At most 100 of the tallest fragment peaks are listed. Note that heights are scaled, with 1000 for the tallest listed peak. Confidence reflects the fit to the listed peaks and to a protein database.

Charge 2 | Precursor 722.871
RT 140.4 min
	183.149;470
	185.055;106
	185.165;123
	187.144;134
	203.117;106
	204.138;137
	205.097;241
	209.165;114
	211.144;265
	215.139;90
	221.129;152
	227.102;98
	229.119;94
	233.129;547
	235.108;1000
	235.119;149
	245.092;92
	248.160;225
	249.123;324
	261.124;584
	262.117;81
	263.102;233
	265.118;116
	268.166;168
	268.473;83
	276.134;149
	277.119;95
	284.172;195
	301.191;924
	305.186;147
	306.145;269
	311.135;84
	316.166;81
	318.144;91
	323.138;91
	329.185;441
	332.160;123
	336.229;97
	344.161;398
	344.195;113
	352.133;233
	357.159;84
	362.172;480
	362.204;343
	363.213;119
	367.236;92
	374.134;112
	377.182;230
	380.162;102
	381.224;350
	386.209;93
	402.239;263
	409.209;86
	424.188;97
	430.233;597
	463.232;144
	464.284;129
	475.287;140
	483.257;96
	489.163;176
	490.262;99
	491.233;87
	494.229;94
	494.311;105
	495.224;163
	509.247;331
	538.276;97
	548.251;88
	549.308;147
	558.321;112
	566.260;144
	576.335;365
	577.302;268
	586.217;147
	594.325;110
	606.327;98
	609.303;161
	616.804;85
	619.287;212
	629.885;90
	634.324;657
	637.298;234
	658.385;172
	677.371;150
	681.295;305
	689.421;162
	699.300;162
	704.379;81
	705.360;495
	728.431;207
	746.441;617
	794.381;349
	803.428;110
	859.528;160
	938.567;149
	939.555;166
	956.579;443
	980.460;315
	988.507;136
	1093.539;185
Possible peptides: {"DFEN[Ammonia-loss]PLGLTINTK": "moderate"}
Neutral mass: 1443.727 Da
Annotated peaks: 235.11 = a2; 245.09 = b2-H2O; 248.16 = y2; 263.10 = b2; 268.17 = internal PLG; 344.20 = y3-H2O; 362.20 = y3; 374.13 = b3-H2O; 430.23 = internal TINT; 475.29 = y4; 489.16 = b4; 558.32 = y5-H2O; 576.34 = y5; 586.22 = b5; 681.30 = b6-H2O; 689.42 = y6; 699.30 = b6; 728.43 = y7-H2O; 746.44 = y7; 859.53 = y8; 938.57 = y9-H2O; 939.56 = y9-NH3; 956.58 = y9

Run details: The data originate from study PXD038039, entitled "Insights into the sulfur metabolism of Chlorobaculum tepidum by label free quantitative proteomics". This sample is of Chlorobaculum tepidum TLS origin. Recorded for this sample: material: whole cell lysate; time: 40 hours post incubation. Protease: trypsin. Frag. method: HCD.